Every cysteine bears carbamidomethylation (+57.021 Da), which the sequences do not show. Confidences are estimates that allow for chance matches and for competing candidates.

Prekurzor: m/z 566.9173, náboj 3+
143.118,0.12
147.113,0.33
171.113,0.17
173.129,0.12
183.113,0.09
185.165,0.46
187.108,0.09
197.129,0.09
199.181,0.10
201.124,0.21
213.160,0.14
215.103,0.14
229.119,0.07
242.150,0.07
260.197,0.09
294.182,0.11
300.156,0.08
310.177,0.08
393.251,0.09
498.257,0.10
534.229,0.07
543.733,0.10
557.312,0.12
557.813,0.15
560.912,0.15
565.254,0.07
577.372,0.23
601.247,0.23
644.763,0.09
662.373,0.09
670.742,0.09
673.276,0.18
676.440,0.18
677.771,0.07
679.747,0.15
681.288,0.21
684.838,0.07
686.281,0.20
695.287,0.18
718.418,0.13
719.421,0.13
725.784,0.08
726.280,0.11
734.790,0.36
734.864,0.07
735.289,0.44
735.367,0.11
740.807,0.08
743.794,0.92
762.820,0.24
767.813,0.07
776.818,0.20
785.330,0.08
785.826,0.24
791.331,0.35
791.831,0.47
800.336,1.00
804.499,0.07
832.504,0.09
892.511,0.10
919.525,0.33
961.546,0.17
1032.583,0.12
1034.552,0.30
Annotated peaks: -
Call: no reliable match
Observed mass: 1697.730 Da

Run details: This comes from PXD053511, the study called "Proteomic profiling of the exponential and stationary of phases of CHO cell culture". Taxonomy: Cricetulus griseus. Conditions of this sample: strain: CHO-K1GS (non-antibody producing); material: cell pellet; medium: CD FortiCHO with 4 mM L-glutamine; treatment: cycloheximide before harvest; dose: 100 µg/ml for 5 min; time: 96 h (exponential phase). The protease used was trypsin. The instrument in this experiment was Orbitrap Eclipse; ions were fragmented by HCD.